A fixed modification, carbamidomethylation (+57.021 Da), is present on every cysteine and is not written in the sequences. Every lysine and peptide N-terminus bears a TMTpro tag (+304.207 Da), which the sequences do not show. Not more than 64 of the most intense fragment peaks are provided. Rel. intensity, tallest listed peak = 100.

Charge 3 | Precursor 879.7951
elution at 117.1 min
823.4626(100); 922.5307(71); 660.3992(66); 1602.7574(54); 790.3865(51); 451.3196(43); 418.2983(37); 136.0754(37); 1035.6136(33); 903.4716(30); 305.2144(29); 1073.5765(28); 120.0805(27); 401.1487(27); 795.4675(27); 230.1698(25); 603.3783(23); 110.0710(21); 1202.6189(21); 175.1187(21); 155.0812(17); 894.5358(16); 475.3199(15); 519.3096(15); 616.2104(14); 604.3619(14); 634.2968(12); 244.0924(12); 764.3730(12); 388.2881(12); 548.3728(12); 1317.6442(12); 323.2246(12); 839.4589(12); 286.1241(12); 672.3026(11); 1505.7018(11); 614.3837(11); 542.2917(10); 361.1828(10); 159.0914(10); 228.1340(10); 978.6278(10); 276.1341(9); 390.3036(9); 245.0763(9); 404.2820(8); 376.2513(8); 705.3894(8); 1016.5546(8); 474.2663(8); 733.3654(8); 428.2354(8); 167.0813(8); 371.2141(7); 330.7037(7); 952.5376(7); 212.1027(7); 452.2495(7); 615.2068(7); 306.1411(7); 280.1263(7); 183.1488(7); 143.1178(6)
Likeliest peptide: IGQGYVIPGMDEGLLGVCIGER
Estimated confidence: 0.99
Elemental formula: C109[13C]7H190N28[15N]2O35S2; Monoisotopic mass: 2636.3627 Da; Precursor error: +0.3 ppm; Backbone bonds with an ion: 19 of 21; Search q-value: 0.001; From protein: Peptidyl-prolyl cis-trans isomerase FKBP9 (Fkbp9, Q9Z247); Residues: 309-330; Organism: Mus musculus; Peptide ends: one end was not made by the enzyme; Stretches of unproven order: G9-M10, G20-E21
Annotation: 136.0754 = imm Y, 155.0812 = int(PG), 175.1187 = y1, 245.0763 = int(DE), 286.1241 = int(PGM), 305.2144 = cleaved tag, 361.1828 = y3, 390.3036 = a1, 401.1487 = int(PGMD), 418.2983 = b1, 474.2663 = y4, 475.3199 = b2, 603.3783 = b3, 634.2968 = y5, 660.3992 = b4, 733.3654 = y6, 790.3865 = y7, 795.4675 = a5, 823.4626 = b5, 894.5358 = a6, 903.4716 = y8, 922.5307 = b6, 1016.5546 = y9, 1035.6136 = b7, 1073.5765 = y10, 1202.6189 = y11, 1317.6442 = y12, 1505.7018 = y14, 1602.7574 = y15

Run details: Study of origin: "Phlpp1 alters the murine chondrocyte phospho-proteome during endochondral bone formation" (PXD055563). The sample was obtained from Mus musculus. The sample: material: chondrocytes; extract: total protein (unenriched); fraction: 08. The protease here was trypsin. These spectra were measured on Orbitrap Fusion Lumos.